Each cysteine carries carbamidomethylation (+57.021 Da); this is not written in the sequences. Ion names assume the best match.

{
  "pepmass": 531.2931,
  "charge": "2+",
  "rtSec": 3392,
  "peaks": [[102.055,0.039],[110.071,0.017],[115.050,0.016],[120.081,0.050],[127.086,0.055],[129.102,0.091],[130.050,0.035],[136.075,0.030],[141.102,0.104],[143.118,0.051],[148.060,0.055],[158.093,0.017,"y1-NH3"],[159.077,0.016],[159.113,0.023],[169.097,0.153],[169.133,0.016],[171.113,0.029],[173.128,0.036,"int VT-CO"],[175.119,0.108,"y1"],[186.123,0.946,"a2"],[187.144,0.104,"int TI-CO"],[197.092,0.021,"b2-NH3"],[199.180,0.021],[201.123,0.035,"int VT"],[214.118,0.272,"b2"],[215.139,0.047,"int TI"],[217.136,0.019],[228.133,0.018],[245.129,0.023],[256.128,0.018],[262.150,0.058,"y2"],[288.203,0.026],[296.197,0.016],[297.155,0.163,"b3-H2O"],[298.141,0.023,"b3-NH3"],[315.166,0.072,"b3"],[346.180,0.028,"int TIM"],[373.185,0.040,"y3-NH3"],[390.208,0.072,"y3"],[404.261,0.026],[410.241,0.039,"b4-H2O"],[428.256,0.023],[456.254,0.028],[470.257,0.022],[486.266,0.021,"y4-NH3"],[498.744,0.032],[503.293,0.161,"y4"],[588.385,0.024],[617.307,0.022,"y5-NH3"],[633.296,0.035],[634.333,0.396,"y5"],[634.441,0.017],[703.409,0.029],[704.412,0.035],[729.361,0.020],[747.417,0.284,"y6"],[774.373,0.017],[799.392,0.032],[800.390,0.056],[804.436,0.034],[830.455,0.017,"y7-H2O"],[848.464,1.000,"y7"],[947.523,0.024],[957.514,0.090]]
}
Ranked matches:
  NVTIMLQSR, 99%
Modified residues: none
Error: +1.6 ppm
Cleavages seen: 7 of 8
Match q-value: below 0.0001
From protein: 26S proteasome non-ATPase regulatory subunit 1 homolog (AXG93_2458s1040, A0A176VH78)
Residues: 850-858
Observed mass: 1060.572 Da

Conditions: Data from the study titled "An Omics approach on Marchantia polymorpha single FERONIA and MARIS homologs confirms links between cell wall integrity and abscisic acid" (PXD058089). Sample from Marchantia polymorpha. Digestion of the proteins employed trypsin. Note that the data were acquired on Q Exactive Plus with HCD fragmentation.